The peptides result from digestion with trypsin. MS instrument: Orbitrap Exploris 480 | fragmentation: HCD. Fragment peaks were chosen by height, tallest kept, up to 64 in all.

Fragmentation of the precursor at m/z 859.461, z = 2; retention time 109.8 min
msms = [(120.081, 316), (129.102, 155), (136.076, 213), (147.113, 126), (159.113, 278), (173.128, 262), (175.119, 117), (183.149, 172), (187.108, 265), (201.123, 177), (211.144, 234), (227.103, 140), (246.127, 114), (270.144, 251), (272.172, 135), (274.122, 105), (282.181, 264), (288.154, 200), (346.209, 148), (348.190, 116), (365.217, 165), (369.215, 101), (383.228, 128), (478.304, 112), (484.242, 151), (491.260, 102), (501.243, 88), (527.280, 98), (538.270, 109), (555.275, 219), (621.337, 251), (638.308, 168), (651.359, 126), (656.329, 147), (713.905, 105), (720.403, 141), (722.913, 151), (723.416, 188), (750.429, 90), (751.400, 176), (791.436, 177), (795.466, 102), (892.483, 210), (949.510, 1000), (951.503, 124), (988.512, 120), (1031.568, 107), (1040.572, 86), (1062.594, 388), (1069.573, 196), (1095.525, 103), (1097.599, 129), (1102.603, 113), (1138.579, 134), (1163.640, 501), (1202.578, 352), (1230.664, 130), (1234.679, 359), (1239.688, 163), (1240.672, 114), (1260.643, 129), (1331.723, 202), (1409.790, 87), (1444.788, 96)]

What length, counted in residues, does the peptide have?
18 residues in total.

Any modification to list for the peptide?
Nope.

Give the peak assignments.
147.11 y1; 346.21 y3; 621.34 y6; 720.40 y7; 791.44 y8; 892.48 y9; 949.51 y10; 1062.59 y11; 1163.64 y12; 1234.68 y13; 722.91 y15^2; 484.24 b5; 555.28 b6; 656.33 b7; 1097.60 b12; 129.10 y1-18; 713.91 y15-18^2; 638.31 b7-18; 751.40 b8-18; 527.28 a6; 183.15 int. PL-28; 211.14 int. PL; 227.10 int. EP; 282.18 int. PLA; 383.23 int. PLAT; 120.08 imm F; 723.42 y15^2 isotope

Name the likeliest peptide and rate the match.
* SGEPLATIGTAVGAFAQK 99%

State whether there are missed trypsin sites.
None were missed.